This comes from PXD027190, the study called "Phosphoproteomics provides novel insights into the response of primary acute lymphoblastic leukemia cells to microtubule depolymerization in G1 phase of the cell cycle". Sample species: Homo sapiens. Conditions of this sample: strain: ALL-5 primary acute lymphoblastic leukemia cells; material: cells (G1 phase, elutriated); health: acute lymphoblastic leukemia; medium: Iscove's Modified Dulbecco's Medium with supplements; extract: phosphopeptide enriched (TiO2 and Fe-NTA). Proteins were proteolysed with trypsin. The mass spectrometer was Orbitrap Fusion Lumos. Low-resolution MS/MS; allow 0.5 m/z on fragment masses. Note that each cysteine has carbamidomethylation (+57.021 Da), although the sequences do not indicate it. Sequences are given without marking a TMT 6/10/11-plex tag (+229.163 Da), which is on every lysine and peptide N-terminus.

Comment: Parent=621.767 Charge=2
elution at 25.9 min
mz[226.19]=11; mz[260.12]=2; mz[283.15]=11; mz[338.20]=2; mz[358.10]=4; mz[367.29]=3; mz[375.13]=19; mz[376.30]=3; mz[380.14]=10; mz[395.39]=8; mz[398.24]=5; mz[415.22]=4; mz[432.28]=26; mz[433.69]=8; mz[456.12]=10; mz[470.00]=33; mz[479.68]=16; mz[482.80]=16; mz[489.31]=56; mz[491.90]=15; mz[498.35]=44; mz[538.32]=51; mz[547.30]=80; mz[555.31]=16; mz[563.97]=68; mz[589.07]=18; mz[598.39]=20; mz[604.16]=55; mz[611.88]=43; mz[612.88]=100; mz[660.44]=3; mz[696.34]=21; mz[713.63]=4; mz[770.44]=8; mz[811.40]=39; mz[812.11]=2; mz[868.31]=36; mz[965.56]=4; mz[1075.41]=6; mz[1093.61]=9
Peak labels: y3 375.13, y4 432.28, y5 547.30, y6 660.44, b4 696.34, b5 811.40, b6 868.31, b7 965.56, b8 1093.61, y2-H2O 260.12, y3-NH3 358.10, y4-NH3 415.22, b4-H3PO4 598.39, b6-H3PO4 770.44, b8-H2O 1075.41, a3 555.31, precursor-H2O 2+ 612.88, y3 iso1 376.30
Assignment: DGT[Phospho]LDGPQM
Chance of being right: 99%
Close rivals: none close
PTMs: phosphorylation on T3 | Calculated mass: 1241.5202 Da | Backbone bonds with an ion: 6 of 8 | Source protein: Methylthioribose-1-phosphate isomerase (MRI1, Q9BV20) | Position in protein: 361-369 | Species: Homo sapiens | Neutral mass: 1241.519 Da | Order not shown by the fragments: D1-T3